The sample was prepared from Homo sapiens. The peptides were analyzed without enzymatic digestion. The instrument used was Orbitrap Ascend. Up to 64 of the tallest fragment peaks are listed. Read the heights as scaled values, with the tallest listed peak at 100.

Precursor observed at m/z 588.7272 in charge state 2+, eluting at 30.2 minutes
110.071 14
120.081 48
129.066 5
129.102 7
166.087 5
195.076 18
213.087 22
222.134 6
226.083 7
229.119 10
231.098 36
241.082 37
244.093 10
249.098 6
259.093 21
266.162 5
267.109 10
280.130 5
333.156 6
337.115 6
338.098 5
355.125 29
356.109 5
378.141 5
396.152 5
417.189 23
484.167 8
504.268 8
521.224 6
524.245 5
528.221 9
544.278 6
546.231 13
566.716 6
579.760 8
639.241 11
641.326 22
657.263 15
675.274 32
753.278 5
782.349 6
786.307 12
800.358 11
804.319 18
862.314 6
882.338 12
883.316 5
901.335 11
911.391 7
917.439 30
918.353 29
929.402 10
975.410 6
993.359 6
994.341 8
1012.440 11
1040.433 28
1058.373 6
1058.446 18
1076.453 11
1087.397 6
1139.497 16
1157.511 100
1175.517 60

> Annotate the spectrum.
y1 +F: 166.087
y2 +N: 280.130
y3 +H: 417.189
y4 +E: 546.231
y5 +E: 675.274
y6 +E: 804.319
y7 +N: 918.353
b2 +EE: 259.093
y4-H2O: 528.221
y5-H2O: 657.263
y6-H2O: 786.307
y7-NH3: 901.335
b2-H2O: 241.082
b3-H2O: 355.125
b3-NH3: 356.109
b4-H2O: 484.167
b8-H2O: 993.359
b8-NH3: 994.341
a2: 231.098
int. EN-H2O: 226.083
int. EN: 244.093
int. EH-H2O: 249.098
int. EH: 267.109
int. EEH-H2O: 378.141
int. EEH: 396.152
immonium H: 110.071
immonium F: 120.081

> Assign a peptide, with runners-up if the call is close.
1. EENEEEHNF | 99%

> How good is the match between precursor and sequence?
Error in ppm: +2.7 (calculated m/z 588.7256).

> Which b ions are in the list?
b2.

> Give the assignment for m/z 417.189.
Peak m/z 417.189 -> y3: the last 3 residues (HNF), charge 1+.

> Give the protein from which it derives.
Nibrin (NBN, O60934), residues 254 to 262.